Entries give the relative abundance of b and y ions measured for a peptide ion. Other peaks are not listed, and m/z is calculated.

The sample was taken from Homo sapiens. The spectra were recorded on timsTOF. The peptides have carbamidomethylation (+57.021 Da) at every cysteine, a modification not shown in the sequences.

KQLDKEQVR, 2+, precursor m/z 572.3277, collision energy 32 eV
m/z:370.245; h:74; ann:b3,
m/z:402.246; h:51; ann:y3,
m/z:485.272; h:72; ann:b4,
m/z:531.289; h:63; ann:y4,
m/z:613.367; h:27; ann:b5,
m/z:659.383; h:83; ann:y5,
m/z:774.410; h:48; ann:y6,
m/z:887.495; h:100; ann:y7,
m/z:969.536; h:28; ann:b8,
m/z:1015.553; h:27; ann:y8

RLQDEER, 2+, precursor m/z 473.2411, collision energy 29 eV
m/z:270.192; h:49; ann:b2,
m/z:304.162; h:11; ann:y2,
m/z:433.204; h:100; ann:y3,
m/z:513.278; h:94; ann:b4,
m/z:548.231; h:64; ann:y4,
m/z:642.321; h:46; ann:b5,
m/z:676.290; h:72; ann:y5,
m/z:789.374; h:39; ann:y6

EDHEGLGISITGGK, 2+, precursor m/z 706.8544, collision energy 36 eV
m/z:362.203; h:40; ann:y4,
m/z:382.136; h:69; ann:b3,
m/z:511.178; h:61; ann:b4,
m/z:562.320; h:92; ann:y6,
m/z:675.404; h:53; ann:y7,
m/z:681.284; h:87; ann:b6,
m/z:732.425; h:75; ann:y8,
m/z:738.305; h:100; ann:b7,
m/z:851.389; h:74; ann:b8,
m/z:902.531; h:40; ann:y10,
m/z:938.421; h:85; ann:b9,
m/z:1031.573; h:62; ann:y11,
m/z:1283.659; h:78; ann:y13

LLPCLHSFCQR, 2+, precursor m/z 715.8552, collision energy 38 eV
m/z:303.178; h:9; ann:y2,
m/z:484.259; h:56; ann:b4,
m/z:597.343; h:100; ann:b5,
m/z:610.277; h:74; ann:y4,
m/z:697.309; h:44; ann:y5,
m/z:734.402; h:19; ann:b6,
m/z:821.434; h:47; ann:b7,
m/z:834.368; h:71; ann:y6,
m/z:947.452; h:89; ann:y7,
m/z:1107.482; h:79; ann:y8,
m/z:1204.535; h:33; ann:y9

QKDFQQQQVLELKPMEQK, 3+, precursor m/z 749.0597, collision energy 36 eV
m/z:257.161; h:62; ann:b2,
m/z:372.188; h:48; ann:b3,
m/z:452.220; h:61; ann:b7^2+,
m/z:516.249; h:66; ann:b8^2+,
m/z:632.307; h:69; ann:y5,
m/z:671.874; h:100; ann:y11^2+,
m/z:743.388; h:59; ann:b12^2+,
m/z:760.402; h:8; ann:y6,
m/z:775.373; h:7; ann:b6,
m/z:873.486; h:70; ann:y7,
m/z:995.009; h:38; ann:y16^2+,
m/z:1115.613; h:27; ann:y9